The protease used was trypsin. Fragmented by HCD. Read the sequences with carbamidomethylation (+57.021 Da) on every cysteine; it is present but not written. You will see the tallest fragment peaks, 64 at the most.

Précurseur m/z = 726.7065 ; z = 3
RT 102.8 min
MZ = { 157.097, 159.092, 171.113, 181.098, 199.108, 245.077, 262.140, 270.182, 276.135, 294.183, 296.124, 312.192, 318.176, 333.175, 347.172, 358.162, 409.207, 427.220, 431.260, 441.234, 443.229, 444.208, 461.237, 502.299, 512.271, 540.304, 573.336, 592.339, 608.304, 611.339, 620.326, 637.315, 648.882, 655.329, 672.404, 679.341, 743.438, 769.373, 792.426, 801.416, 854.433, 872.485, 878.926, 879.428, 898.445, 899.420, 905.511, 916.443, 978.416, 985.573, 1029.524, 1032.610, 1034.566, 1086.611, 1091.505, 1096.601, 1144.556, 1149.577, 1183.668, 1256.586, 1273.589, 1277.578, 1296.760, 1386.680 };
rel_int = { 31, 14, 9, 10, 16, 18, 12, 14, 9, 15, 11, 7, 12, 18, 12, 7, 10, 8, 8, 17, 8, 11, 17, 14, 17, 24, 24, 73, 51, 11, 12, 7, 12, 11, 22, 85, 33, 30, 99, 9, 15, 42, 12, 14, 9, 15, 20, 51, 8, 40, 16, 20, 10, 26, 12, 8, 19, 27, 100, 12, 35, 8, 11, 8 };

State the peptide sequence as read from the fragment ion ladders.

The precursor's neutral mass is 2177.098 Da, given m/z 726.7065 and charge 3+.

With water plus a proton (19.018) as the starting point, the y ladder from the C-terminus reads:
y2 262.140: +243.122 = a gap that could be D + K, or R + S
y3 333.175: +71.035 = A
y4 461.237: +128.062 = Q
y5 608.304: +147.067 = F
y6 679.341: +71.037 = A
y7 792.426: +113.085 = L/I
y8 905.511: +113.085 = L/I
y10 1149.577: +244.066 = a gap that could be D + E
Spacing between the final y ion and MH+: 1028.53 = a gap, left open

In the b series, reading runs from the N-terminus and begins at a proton (1.007):
b ion 427.220: +426.213 = a gap, left open
b ion 540.304: +113.084 = L/I
b ion 655.329: +115.025 = D
b ion 769.373: +114.044 = N
b ion 916.443: +147.070 = F
b ion 1029.524: +113.081 = L/I
b ion 1144.556: +115.032 = D
b ion 1273.589: +129.033 = E
b ion 1386.680: +113.091 = L/I

What the steps support is <426.213>LDNFLDELLAFQA<243.122>; they leave the rest open. L is written for L/I.

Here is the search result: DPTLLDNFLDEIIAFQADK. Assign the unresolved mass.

DPTL weighs 426.211, for the gap of 426.213.
DK weighs 243.122, for the gap of 243.122.
Calculated mass 2177.089 Da; observed 2177.098 Da.

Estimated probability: 98%
Assigned peaks:
- y2, 262.14
- y3, 333.18
- y4, 461.24
- y5, 608.30
- y6, 679.34
- y7, 792.43
- y8, 905.51
- y10, 1149.58
- b4, 427.22
- b5, 540.30
- b6, 655.33
- b7, 769.37
- b8, 916.44
- b9, 1029.52
- b10, 1144.56
- b11, 1273.59
- b12, 1386.68
- y4-H2O, 443.23
- y4-NH3, 444.21
- b3-H2O, 296.12
- b4-H2O, 409.21
- b6-H2O, 637.32
- b8-NH3, 899.42
- internal-PT-CO, 171.11
- internal-PT-H2O, 181.10
- internal-PT, 199.11
- internal-DE, 245.08
- internal-FQ, 276.14
- internal-PTL-H2O, 294.18
- internal-PTL, 312.19
- internal-AFQ, 347.17
- internal-LDE, 358.16